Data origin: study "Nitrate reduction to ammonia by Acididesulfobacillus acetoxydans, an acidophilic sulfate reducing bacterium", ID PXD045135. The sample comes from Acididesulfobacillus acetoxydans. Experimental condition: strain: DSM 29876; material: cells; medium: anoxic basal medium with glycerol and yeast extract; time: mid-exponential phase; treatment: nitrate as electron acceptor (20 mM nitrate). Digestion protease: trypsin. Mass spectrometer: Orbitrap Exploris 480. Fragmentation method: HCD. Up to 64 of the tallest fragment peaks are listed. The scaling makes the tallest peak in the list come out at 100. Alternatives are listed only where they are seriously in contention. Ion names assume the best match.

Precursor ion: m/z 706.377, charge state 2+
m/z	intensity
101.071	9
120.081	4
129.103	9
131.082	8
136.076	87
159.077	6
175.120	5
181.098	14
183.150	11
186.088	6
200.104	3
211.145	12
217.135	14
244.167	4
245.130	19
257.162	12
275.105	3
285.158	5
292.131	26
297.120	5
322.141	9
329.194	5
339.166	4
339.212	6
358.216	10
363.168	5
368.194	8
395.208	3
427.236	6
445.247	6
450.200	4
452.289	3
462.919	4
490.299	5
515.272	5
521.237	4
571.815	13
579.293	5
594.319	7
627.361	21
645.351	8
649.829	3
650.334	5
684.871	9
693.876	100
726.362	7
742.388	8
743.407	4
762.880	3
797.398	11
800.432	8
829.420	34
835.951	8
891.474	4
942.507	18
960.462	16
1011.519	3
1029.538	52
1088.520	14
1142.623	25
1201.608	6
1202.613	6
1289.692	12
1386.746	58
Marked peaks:
101.071: imm Q
120.081: imm F
136.076: imm Y
175.120: y1
183.150: a2
211.145: b2
329.194: y3
363.168: QYA internal
452.289: b4
579.293: y5
649.829: y11^2
650.334: y11^2 iso1
726.362: y6
797.398: y7
960.462: y8
1088.520: y9
1201.608: y10
1202.613: y10 iso1
Likeliest peptide: LPIQYAFSYPGR
Certainty: almost certain, 99%
Modifications: none | Elemental formula: C68H98N16O17 | Theoretical neutral mass: 1410.7296 Da | Backbone bonds with an ion: 9 of 11 | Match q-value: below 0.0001 | Organism: Acididesulfobacillus acetoxydans
Probably co-isolated: SAYQAGGVPFLSISDHTLTR (3+, m/z 707.37): b2 159.077, b3 322.141, b4 450.200, y4 490.299, b5 521.237, y5 627.361, y6 742.388, y7 829.420, y8 942.507, y9 1029.538, y10 1142.623, y11 1289.692, y12 1386.746